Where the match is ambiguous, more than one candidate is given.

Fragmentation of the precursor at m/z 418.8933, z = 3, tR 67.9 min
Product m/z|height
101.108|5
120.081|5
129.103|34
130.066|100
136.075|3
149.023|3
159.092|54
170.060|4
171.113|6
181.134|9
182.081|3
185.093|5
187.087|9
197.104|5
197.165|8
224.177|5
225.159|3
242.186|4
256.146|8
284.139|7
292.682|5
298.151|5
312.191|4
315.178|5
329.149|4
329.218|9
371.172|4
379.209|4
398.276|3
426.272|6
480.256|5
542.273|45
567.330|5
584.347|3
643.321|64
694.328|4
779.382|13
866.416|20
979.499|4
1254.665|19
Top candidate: KISPWTGRFY
Conf.: firm, 99%
Runners-up: nothing close
Molecular formula: C61H87N15O14 | Matched intensity: 52% | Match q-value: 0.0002 | Protein match: Dolichyl-diphosphooligosaccharide--protein glycosyltransferase subunit STT3A (STT3A, P46977) | Position in protein: 322-331 | Protein's organism: Homo sapiens
Peak assignments: 101.108 [a1] | 120.081 [immonium F] | 136.075 [immonium Y] | 159.092 [immonium W] | 182.081 [y1] | 185.093 [int. SP] | 224.177 [b2-H2O] | 225.159 [b2-NH3] | 242.186 [b2] | 256.146 [int. PW-CO] | 284.139 [int. PW] | 312.191 [b3-NH3] | 315.178 [int. TGR] | 329.149 [y2] | 329.218 [b3] | 371.172 [int. SPW] | 398.276 [a4] | 426.272 [b4] | 542.273 [y4] | 643.321 [y5] | 1254.665 [precursor]

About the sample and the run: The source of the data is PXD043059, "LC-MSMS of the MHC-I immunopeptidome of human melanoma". This one is from Homo sapiens. The sample: extract: MHC class I immunoprecipitated peptides. Sample preparation did not include digestion with a protease. These spectra were measured on orbitrap.